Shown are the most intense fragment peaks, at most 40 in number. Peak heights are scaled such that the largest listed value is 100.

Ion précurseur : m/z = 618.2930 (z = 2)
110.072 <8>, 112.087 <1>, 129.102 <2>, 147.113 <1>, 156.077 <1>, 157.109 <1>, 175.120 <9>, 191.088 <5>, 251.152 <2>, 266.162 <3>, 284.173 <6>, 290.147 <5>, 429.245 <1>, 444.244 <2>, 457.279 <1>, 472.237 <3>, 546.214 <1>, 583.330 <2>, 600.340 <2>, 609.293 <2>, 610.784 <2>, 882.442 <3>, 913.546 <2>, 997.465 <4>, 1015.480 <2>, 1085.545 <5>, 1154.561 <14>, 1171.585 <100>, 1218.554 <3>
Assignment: RGQIQSM[Oxidation]EDR
ID confidence: 90%
PTMs: oxidation on M7; Molecular formula: C47H82N18O19S; Theoretical neutral mass: 1234.5724 Da; Protein match: Elongation factor G (fusA1, A0ABY3Z3I9); Location: 640-649
Identified fragments: 175.12 [y(1)], 290.15 [y(2)], 997.47 [b(9)-CH4SO], 882.44 [b(8)-CH4SO], 583.33 [b(5)], 609.29 [p-H2O^2], 1015.48 [y(9)-CH4SO], 157.11 [y(1)-H2O], 112.09 [Imm-R-NH3]

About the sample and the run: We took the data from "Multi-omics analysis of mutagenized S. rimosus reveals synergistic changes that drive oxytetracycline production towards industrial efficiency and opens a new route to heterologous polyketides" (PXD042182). Organism: Streptomyces rimosus subsp. rimosus. The sample: material: cells. The protein sample was treated with trypsin for digestion. Instrument = Q Exactive HF. Peaks come from MaxQuant's processed lists, in which most multiply charged fragments are given as 1+.